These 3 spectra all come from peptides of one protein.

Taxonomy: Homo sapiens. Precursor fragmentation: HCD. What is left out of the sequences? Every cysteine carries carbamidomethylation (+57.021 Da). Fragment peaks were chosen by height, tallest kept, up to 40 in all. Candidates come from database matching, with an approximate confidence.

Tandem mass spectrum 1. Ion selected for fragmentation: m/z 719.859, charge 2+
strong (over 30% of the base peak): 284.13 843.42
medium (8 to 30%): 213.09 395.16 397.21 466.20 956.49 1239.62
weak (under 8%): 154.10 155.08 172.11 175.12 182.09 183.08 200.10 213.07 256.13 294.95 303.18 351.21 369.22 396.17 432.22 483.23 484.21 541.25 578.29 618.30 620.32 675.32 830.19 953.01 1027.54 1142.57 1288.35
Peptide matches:
* QAPDALPAGWEQR, 99%
Fragment matches: y1 175.12 | y2 303.18 | y3 432.22 | y4 618.30 | y5 675.32 | y7 843.42 | y8 956.49 | y9 1027.54 | y10 1142.57 | y11 1239.62 | y11²⁺ 620.32 | b2 200.10 | b5 483.23 | b2-H2O 182.09 | b2-NH3 183.08 | b4-NH3 395.16 | b5-NH3 466.20 | b6-H2O 578.29 | a2 172.11 | int PD 213.09 | int APD 284.13 | int PDAL 397.21 | int PAGWE 541.25

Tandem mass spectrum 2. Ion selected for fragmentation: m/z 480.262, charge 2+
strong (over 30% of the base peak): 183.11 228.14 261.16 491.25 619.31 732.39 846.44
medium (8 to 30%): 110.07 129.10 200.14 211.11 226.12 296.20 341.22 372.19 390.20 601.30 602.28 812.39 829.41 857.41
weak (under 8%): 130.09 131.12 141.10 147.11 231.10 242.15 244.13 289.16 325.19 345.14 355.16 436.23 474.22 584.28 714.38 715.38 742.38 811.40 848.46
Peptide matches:
* LNLQTENK, 99%
Fragment matches: y1 147.11 | y2 261.16 | y3 390.20 | y4 491.25 | y5 619.31 | y6 732.39 | y7 846.44 | b2 228.14 | b3 341.22 | y1-H2O 129.10 | y1-NH3 130.09 | y2-NH3 244.13 | y3-H2O 372.19 | y4-NH3 474.22 | y5-H2O 601.30 | y5-NH3 602.28 | y6-H2O 714.38 | y7-NH3 829.41 | b2-NH3 211.11 | a2 200.14 | int TE 231.10 | int LQ 242.15 | int TEN 345.14

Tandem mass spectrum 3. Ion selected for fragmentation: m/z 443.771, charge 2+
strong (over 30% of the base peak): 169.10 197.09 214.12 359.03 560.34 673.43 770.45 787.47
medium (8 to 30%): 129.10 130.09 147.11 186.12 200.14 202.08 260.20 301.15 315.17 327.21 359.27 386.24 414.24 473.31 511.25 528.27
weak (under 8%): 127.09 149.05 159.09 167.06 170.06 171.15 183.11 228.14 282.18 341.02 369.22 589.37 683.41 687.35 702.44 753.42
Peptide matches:
* VNLSNVLK, 99%
Fragment matches: y1 147.11 | y2 260.20 | y3 359.27 | y4 473.31 | y5 560.34 | y6 673.43 | y7 787.47 | b2 214.12 | b3 327.21 | b4 414.24 | y1-H2O 129.10 | y1-NH3 130.09 | y7-NH3 770.45 | b2-NH3 197.09 | b5-NH3 511.25 | a2 186.12 | a4 386.24 | int NL-CO 200.14 | int SN 202.08 | int NL 228.14 | int SNV 301.15 | int NLS 315.17

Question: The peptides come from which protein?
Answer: NEDD4-like E3 ubiquitin-protein ligase WWP2 (WWP2, O00308).

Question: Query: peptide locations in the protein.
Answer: VNLSNVLK (101-108), LNLQTENK (121-128), QAPDALPAGWEQR (297-309).

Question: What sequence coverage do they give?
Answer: Of the 870 residues in the protein, the peptides cover 29, or 3%.